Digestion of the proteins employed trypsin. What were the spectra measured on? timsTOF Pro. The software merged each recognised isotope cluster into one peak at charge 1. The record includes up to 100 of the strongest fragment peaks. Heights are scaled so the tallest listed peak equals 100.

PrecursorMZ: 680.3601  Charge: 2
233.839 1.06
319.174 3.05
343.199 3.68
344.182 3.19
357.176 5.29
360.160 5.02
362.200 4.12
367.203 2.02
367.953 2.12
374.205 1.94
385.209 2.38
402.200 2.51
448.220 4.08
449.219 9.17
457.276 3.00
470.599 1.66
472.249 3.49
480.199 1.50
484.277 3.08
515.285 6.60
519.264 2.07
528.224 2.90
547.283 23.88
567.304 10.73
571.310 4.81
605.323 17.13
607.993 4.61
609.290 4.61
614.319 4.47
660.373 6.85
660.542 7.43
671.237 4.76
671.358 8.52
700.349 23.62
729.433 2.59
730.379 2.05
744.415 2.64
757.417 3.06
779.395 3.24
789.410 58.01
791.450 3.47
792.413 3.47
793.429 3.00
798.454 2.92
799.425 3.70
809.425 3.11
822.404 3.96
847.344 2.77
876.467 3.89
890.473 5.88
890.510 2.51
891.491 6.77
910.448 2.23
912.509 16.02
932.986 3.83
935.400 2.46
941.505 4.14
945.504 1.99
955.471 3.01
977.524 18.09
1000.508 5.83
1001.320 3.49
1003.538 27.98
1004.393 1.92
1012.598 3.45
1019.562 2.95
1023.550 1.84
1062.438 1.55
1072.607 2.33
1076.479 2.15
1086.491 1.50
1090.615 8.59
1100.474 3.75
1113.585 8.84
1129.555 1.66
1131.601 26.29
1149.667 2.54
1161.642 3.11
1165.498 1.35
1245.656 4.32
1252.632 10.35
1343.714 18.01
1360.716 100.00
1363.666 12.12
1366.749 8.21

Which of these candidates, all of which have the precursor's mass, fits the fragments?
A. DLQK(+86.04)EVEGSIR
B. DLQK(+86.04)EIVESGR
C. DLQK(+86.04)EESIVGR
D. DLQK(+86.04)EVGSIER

B; DLQK(+86.04)EIVESGR.

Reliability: 0.90
Annotated peaks: {"y3": 319.174, "b3": 357.176, "y4": 448.220, "y5": 547.283, "b4": 571.310, "y6": 660.373, "precursor-H2O++": 671.358, "b5": 700.349, "y7": 789.410, "b7": 912.509, "y8": 1003.538, "b8-H2O": 1023.550, "y9-H2O": 1113.585, "y9": 1131.601}